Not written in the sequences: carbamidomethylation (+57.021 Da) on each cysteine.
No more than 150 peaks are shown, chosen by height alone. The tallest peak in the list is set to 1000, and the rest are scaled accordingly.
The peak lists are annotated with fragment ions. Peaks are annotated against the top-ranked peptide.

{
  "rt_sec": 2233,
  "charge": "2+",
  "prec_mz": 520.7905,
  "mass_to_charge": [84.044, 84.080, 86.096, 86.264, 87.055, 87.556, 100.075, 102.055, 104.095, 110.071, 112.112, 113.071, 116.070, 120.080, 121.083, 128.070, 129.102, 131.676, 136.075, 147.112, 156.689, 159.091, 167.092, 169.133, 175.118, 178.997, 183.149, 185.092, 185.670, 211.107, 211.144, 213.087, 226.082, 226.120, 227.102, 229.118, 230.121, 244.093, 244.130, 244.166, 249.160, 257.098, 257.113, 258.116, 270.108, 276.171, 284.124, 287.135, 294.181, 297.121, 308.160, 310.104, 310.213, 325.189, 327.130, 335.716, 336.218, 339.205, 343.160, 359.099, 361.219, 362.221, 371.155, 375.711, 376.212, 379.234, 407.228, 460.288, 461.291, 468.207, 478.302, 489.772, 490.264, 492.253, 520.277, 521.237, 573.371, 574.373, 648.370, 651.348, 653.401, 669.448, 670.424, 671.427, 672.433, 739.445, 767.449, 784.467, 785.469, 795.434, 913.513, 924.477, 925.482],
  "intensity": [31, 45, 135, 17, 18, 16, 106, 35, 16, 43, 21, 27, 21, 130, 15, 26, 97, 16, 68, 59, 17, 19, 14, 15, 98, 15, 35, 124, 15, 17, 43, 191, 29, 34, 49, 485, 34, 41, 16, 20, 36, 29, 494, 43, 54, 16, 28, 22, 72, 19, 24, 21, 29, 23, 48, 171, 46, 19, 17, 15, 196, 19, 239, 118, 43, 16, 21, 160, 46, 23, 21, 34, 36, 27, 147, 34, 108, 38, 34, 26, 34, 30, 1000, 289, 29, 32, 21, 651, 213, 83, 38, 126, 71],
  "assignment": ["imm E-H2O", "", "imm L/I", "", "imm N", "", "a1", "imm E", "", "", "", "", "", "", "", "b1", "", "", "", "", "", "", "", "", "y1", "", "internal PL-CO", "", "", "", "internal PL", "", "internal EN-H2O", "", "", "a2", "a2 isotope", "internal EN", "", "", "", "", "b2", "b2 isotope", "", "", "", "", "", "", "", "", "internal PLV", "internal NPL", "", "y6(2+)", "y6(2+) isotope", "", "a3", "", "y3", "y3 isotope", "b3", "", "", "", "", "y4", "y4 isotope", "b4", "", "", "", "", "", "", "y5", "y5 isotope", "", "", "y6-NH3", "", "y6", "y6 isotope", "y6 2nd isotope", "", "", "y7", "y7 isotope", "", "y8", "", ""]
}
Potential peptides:
1) [Delta:H(2)C(2)]-TENPLVSVR, likely, 80%

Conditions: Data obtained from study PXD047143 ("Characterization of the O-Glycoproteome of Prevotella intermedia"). The sample was taken from Prevotella intermedia ATCC 25611 = DSM 20706. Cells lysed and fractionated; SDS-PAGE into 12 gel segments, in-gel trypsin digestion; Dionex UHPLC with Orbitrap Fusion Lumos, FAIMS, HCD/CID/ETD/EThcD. Sample details: strain: ATCC 25611. The enzyme used for digestion was trypsin. Note that the instrument was Orbitrap Fusion Lumos.